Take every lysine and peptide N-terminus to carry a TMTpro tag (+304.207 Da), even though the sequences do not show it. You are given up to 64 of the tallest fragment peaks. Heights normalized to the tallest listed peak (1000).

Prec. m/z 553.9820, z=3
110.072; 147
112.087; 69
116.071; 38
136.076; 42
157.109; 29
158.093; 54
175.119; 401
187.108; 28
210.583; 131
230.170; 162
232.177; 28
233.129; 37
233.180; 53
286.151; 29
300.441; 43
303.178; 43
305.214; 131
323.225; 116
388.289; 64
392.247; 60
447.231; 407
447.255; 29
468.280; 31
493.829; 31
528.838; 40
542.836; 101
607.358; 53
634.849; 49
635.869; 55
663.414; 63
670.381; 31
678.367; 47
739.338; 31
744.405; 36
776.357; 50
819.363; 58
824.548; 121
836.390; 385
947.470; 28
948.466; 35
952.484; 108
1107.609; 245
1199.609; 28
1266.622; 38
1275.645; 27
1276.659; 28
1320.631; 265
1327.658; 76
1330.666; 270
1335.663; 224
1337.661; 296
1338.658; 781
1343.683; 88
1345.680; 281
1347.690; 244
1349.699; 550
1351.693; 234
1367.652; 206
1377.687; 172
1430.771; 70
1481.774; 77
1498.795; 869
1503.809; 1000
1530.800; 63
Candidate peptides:
#1 SKPYEGSQR | 99%
Elemental formula: C60[13C]14H120N16[15N]4O22; Calculated monoisotopic mass: 1658.9237 Da; Cleavages seen: 8 of 8; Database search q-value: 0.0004; Organism: Homo sapiens; Observed mass: 1658.924 Da
Matched peaks: imm. R-NH3 = 112.09, imm. Y = 136.08, y1-H2O = 157.11, y1-NH3 = 158.09, y1 = 175.12, y2-NH3 = 286.15, y2 = 303.18, whole tag = 305.21, b1 = 392.25, y4 = 447.23, b4²⁺ = 542.84, b5²⁺ = 607.36, y8²⁺ = 634.85, b6²⁺ = 635.87, b7-H2O²⁺ = 670.38, y6 = 739.34, y7-NH3 = 819.36, b2 = 824.55, y7 = 836.39

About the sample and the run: The sample originates from Homo sapiens. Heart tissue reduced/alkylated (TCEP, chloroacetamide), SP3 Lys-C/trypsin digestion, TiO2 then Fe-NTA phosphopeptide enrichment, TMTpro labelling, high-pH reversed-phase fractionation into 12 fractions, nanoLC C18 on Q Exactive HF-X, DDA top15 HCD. enzyme=trypsin. These spectra were measured on Q Exactive HF-X. Where isotope peaks gave a fragment's charge, it was converted to its singly charged m/z.